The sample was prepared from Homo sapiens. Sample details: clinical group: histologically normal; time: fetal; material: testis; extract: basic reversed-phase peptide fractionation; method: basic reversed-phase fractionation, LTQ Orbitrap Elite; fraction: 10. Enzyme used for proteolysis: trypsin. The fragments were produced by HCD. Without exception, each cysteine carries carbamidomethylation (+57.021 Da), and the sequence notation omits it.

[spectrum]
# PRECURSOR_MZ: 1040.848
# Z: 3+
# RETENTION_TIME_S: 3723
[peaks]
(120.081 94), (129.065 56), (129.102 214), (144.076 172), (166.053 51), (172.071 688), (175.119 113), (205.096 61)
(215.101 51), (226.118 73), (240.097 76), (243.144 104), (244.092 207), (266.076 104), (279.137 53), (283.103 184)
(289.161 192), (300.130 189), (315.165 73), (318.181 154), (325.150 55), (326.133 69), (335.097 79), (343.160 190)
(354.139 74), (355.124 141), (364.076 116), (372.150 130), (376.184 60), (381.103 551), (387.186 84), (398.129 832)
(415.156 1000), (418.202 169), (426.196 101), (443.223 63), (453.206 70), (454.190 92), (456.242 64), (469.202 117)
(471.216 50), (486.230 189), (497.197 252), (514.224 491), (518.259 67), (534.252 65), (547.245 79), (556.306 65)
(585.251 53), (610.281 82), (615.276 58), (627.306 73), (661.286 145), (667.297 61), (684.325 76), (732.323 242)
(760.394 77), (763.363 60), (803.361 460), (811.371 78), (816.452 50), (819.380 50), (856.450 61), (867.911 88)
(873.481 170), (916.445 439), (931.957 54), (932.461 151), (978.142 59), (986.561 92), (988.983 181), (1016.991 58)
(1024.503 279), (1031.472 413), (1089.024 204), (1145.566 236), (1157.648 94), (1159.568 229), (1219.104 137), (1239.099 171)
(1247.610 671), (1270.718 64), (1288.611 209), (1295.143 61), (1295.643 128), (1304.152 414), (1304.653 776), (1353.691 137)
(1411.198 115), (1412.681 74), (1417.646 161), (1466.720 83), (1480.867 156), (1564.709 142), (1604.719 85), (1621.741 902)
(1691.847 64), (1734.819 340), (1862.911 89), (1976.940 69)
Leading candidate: (carb)-QQDVLGFLEANKIGFEEKDIAANEENR
Assignment confidence: 99%
Monoisotopic mass: 3119.5160 Da | Share of listed intensity explained: 77% | Cleavages seen: 26 of 26 | From protein: Adapter SH3BGRL (SH3BGRL, O75368) | Residues: 20-46
Explained peaks: 175.119 (y1+); 289.161 (y2+); 418.202 (y3+); 547.245 (y4+); 661.286 (y5+); 732.323 (y6+); 803.361 (y7+); 916.445 (y8+); 1031.472 (y9+); 1159.568 (y10+); 1288.611 (y11+); 1417.646 (y12+); 1564.709 (y13+); 1621.741 (y14+); 811.371 (y14++); 1734.819 (y15+); 867.911 (y15++); 1862.911 (y16+); 931.957 (y16++); 988.983 (y17++); 1024.503 (y18++); 1089.024 (y19++); 1145.566 (y20++); 1219.104 (y21++); 1247.610 (y22++); 1304.152 (y23++); 1353.691 (y24++); 1411.198 (y25++); 172.071 (b1+); 300.130 (b2+); 415.156 (b3+); 514.224 (b4+); 627.306 (b5+); 684.325 (b6+); 1604.719 (y14-NH3+); 1239.099 (y22-NH3++); 1295.143 (y23-H2O++); 1295.643 (y23-NH3++); 1466.720 (y26-NH3++); 283.103 (b2-NH3+); 398.129 (b3-NH3+); 497.197 (b4-NH3+); 610.281 (b5-NH3+); 667.297 (b6-NH3+); 144.076 (a1+); 486.230 (a4+); 205.096 (int. GF); 215.101 (int. DV); 243.144 (int. NK); 244.092 (int. QD); 318.181 (int. LGF); 343.160 (int. QDV); 387.186 (int. EEK); 443.223 (int. EANK); 456.242 (int. QDVL); 534.252 (int. FEEK); 120.081 (F immonium); 1304.653 (y23++ isotope)